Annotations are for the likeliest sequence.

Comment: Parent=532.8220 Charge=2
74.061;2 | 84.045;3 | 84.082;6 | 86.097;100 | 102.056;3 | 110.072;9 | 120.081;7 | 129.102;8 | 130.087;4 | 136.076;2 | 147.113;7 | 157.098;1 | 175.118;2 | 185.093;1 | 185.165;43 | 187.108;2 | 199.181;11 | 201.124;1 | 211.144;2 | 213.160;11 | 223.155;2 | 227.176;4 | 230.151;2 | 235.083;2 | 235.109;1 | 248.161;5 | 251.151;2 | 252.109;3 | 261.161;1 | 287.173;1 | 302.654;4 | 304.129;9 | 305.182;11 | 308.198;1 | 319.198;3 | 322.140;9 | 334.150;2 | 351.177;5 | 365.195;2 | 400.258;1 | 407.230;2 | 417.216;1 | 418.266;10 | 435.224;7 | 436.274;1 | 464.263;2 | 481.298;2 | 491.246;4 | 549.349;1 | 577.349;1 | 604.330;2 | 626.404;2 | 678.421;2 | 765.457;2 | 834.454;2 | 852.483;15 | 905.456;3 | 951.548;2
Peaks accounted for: 147.113 y1 +K, 248.161 y2 +T, 305.182 y3 +G, 418.266 y4 +I, 678.421 y6 +FI, 765.457 y7 +S, 852.483 y8 +S, 951.548 y9 +V, 213.160 b2 +IV, 129.102 y1-H2O, 130.087 y1-NH3, 230.151 y2-H2O, 287.173 y3-H2O, 400.258 y4-H2O, 185.165 a2, 187.108 internal VS, 199.181 internal II-CO, 227.176 internal II, 235.109 internal SF, 261.161 internal FI, 304.129 internal SSF-H2O, 322.140 internal SSF, 435.224 internal SSFI, 74.061 imm. T, 84.082 imm. K-NH3, 86.097 imm. L/I, 120.081 imm. F
Rank 1: IVSSFIIGTK (99%)
Chemical formula: C50H85N11O14 | Monoisotopic mass: 1063.6277 Da | Error: +1.6 ppm | Backbone bonds with an ion: 8 of 9 | Organism: Echinococcus multilocularis | Neutral mass: 1063.629 Da | Residues whose order the peaks leave open: F5-I6

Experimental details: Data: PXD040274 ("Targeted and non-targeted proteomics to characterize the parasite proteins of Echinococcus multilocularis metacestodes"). The sample was prepared from Echinococcus multilocularis. The enzyme used for digestion was trypsin. Fragmentation method: HCD.